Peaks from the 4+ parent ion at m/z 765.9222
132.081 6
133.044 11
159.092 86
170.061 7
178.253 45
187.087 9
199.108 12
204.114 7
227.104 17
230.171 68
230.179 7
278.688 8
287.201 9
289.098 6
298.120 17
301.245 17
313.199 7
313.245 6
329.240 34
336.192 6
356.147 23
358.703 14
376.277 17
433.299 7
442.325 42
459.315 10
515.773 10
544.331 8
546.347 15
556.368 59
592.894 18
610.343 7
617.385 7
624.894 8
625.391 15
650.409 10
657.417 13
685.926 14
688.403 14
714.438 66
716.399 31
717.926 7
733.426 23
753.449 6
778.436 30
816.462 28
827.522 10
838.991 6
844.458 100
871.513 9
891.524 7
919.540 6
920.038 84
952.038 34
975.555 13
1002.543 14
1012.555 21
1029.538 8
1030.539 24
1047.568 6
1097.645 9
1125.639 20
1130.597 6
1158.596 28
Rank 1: (tmt)-VLNC(cam)QWQPEELADK(tmt)LPASM(ox)K(tmt)
How sure: near certain, 98%
Formula: C127[13C]12H225N30[15N]3O39S2 | Error: +6.7 ppm | Protein match: Pyruvate:ferredoxin oxidoreductase (Dhaf_0054, B8FY18) | Termini: one end was not made by the enzyme | Order not fixed by the main ion series: P8-E9, E10-L11, A12-D13, P16-A17, S18-M19
Peak identities: 376.277 is y1; 610.343 is y3; 778.436 is y5; 891.524 is y6; 624.894 is y7++; 717.926 is y9++; 838.991 is y11++; 952.038 is y13++; 329.240 is b1; 442.325 is b2; 556.368 is b3; 716.399 is b4; 844.458 is b5; 1030.539 is b6; 1158.596 is b7; 459.315 is y2-CH4SO; 546.347 is y3-CH4SO; 617.385 is y4-CH4SO; 714.438 is y5-CH4SO; 827.522 is y6-CH4SO; 592.894 is y7-CH4SO++; 685.926 is y9-CH4SO++; 920.038 is y13-CH4SO++; 301.245 is a1; 688.403 is a4; 816.462 is a5; 1002.543 is a6; 1130.597 is a7; 199.108 is PE-CO internal; 227.104 is PE internal; 289.098 is C(cam)Q internal; 356.147 is PEE internal; 544.331 is ADK(tmt) internal; 657.417 is LADK(tmt) internal; 133.044 is Imm-C(cam); 159.092 is Imm-W; 230.171 is tag ion

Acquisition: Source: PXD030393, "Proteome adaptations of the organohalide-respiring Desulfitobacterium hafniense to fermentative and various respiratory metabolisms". The sample was taken from Desulfitobacterium hafniense DCB-2. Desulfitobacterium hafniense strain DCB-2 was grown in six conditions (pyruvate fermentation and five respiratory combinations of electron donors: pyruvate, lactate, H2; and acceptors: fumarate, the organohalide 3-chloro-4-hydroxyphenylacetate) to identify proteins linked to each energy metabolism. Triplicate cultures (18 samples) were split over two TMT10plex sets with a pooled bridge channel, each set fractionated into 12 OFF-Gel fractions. Sample details: strain: DCB-2; material: cells; extract: OFF-Gel peptide fraction; fraction: 03. Digestion was done with trypsin. Acquisition details: instrument Orbitrap Fusion Lumos, fragmentation HCD.